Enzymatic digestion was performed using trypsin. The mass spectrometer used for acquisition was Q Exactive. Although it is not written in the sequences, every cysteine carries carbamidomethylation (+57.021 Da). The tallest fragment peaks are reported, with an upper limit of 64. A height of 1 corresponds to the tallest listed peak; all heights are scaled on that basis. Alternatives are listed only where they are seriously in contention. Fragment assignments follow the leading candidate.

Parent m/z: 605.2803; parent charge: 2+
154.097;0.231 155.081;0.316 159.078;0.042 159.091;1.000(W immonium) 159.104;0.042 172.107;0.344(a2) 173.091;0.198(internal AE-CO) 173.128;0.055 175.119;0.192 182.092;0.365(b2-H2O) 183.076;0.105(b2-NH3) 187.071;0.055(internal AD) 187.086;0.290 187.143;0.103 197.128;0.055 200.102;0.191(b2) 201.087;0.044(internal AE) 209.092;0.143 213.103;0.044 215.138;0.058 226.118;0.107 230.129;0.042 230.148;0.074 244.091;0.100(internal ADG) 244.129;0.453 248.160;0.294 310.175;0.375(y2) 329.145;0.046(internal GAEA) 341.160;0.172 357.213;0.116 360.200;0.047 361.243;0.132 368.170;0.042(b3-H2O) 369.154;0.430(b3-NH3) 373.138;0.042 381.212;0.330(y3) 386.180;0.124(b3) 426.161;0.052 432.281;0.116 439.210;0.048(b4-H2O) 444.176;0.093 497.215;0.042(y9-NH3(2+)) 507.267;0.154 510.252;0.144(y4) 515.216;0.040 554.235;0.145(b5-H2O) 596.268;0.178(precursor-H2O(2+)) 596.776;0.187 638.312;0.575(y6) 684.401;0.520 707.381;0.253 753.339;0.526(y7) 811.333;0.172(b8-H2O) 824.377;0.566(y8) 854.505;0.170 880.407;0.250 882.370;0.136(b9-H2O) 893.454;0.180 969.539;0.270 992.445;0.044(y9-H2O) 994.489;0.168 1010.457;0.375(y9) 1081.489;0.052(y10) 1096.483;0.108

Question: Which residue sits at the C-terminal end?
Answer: Lysine [K].

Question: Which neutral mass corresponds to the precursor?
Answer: Subtract 1.00728 from the m/z and multiply the result by 2: 1208.546 Da.

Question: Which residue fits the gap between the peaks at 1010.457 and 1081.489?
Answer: It works out to 71.032, which fits alanine (A) (residue mass 71.037).

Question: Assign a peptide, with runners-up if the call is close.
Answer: QAWADGAEAYK (0.99)